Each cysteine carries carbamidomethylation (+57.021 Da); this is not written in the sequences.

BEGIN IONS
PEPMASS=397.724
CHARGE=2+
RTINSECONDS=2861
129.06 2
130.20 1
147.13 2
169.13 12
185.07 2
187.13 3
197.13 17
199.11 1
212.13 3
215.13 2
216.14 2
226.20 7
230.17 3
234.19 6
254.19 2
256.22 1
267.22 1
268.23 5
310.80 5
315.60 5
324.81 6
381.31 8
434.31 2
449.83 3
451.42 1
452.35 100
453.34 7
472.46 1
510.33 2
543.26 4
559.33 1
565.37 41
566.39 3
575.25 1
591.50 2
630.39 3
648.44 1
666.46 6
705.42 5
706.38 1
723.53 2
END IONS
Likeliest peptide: AGTIAFSK
Certainty: secure
Modified residues: none
Calculated mass: 793.4334 Da
Bonds covered: 6 of 7
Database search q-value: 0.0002
From protein: 3-oxoacyl-[acyl-carrier-protein] reductase (B9G79_09045, A0A1Z3N8A1)
Species: Bdellovibrio bacteriovorus
Order not fixed by the main ion series: A1-G2
Ions assigned: 147.13 y1, 234.19 y2, 381.31 y3, 452.35 y4, 565.37 y5, 666.46 y6, 129.06 b2, 230.17 b3, 705.42 y7-H2O, 212.13 b3-H2O, 543.26 b6-H2O, 630.39 b7-H2O, 453.34 y4 M+1, 566.39 y5 M+1

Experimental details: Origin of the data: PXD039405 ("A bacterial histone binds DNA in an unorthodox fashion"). Recorded for this sample: organism: Bdellovibrio bacteriovorus; material: cells; extract: sucrose gradient top fraction (soluble cytosolic proteins); method: LTQ Orbitrap Velos, CID, 120 min stepped gradient. Peptides were produced with trypsin as the protease. Precursor fragmentation: CID. The fragment scans are low resolution (about ±0.5 m/z).